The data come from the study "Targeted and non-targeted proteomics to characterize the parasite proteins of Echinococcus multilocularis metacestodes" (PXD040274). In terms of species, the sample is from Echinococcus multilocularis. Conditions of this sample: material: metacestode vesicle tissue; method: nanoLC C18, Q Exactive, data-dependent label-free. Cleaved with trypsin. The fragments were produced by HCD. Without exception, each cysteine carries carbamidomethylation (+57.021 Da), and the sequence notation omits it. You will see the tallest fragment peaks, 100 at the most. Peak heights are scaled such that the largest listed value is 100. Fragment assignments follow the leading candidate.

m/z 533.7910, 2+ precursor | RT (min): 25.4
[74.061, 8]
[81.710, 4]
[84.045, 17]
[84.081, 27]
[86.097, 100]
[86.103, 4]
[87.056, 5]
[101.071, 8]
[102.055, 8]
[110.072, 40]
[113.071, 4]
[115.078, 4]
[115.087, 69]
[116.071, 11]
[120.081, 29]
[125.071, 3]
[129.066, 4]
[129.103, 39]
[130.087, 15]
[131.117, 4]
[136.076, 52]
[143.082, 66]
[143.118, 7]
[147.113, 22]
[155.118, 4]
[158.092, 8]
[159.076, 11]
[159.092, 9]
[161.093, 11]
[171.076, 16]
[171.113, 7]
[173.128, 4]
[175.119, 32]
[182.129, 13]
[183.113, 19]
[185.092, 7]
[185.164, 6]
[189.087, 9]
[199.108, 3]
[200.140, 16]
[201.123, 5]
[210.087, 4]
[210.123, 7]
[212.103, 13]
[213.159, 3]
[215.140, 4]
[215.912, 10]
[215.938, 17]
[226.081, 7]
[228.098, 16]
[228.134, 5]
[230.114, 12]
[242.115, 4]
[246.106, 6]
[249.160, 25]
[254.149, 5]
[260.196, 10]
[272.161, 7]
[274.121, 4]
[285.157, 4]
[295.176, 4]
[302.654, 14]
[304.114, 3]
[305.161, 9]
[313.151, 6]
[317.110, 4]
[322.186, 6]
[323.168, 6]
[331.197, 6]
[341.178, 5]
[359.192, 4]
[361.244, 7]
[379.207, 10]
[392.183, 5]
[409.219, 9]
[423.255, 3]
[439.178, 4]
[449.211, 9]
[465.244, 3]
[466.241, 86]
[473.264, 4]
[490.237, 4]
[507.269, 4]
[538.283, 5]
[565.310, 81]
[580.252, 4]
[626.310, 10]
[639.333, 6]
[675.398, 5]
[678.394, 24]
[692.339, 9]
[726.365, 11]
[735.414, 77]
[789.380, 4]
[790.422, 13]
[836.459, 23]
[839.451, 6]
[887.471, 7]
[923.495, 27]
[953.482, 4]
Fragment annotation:
m/z 147.113: y1+
m/z 260.196: y2+
m/z 423.255: y3+
m/z 538.283: y4+
m/z 639.333: y5+
m/z 726.365: y6+
m/z 839.451: y7+
m/z 228.134: b2+
m/z 129.103: y1-H2O+
m/z 130.087: y1-NH3+
m/z 210.123: b2-H2O+
m/z 626.310: b6-H2O+
m/z 789.380: b7-H2O+
m/z 101.071: a1+
m/z 200.140: a2+
m/z 74.061: imm. T
m/z 84.045: imm. Q-NH3
m/z 84.081: imm. K-NH3
m/z 86.097: imm. L/I
m/z 136.076: imm. Y
Sequence: QVLSTDYIK (confidence 98%)
Calculated monoisotopic mass: 1065.5706 Da | Mass error: -3.0 ppm | Intensity explained: 26% | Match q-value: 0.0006 | Species: Echinococcus multilocularis | Residues whose order the peaks leave open: Q1-V2
Likely interfering peptide: AASTGLVGSFR, 2+, precursor 533.29. Ions: b2+ 143.082, y1+ 175.119, b3+ 230.114, y2+ 322.186, y3+ 409.219, y4+ 466.241, y5+ 565.310, y6+ 678.394, y7+ 735.414, y8+ 836.459, y9+ 923.495